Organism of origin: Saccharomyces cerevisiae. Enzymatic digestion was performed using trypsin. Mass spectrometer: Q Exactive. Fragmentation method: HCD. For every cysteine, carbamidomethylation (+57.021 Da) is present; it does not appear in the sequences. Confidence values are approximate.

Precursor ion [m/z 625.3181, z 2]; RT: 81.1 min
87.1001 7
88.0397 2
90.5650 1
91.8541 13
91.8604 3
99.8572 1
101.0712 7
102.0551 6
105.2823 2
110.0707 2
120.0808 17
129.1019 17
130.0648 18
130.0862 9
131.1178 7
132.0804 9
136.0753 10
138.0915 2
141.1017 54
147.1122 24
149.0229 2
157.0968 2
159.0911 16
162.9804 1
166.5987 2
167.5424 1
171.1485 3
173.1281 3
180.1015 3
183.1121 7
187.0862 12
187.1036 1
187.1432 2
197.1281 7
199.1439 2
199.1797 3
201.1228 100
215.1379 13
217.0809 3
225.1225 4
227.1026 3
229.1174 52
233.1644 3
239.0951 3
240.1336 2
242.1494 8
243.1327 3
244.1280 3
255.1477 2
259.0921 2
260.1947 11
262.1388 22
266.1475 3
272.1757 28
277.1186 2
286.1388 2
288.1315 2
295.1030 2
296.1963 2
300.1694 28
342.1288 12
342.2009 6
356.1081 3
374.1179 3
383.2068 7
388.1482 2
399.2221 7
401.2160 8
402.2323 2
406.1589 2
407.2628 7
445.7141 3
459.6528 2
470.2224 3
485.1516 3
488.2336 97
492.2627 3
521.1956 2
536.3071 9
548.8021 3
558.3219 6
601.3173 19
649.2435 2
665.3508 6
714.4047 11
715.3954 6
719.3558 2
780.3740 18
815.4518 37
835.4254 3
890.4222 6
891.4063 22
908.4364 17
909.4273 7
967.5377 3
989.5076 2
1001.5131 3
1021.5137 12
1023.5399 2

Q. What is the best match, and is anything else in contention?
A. DLLQDEEFLK
How sure: very strong, 99%

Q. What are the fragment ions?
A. 88.04 [a1+], 101.07 [imm Q], 102.06 [imm E], 120.08 [imm F], 129.10 [y1-H2O+], 130.09 [y1-NH3+], 147.11 [y1+], 201.12 [a2+], 229.12 [b2+], 260.19 [y2+], 342.20 [b3+], 356.11 [internal-DEE-H2O], 374.12 [internal-DEE], 388.15 [internal-EEF-H2O], 406.16 [internal-EEF], 407.26 [y3+], 445.71 [y7-H2O++], 536.31 [y4+], 665.35 [y5+], 780.37 [y6+], 890.42 [y7-H2O+], 891.41 [y7-NH3+], 908.44 [y7+], 1021.51 [y8+]

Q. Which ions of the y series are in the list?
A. y1, y2, y3, y4, y5, y6, y7 and y8.

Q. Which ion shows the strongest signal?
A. The identity of the m/z 201.1228 peak is a2+: the first 2 residues (DL), charge 1+, minus CO.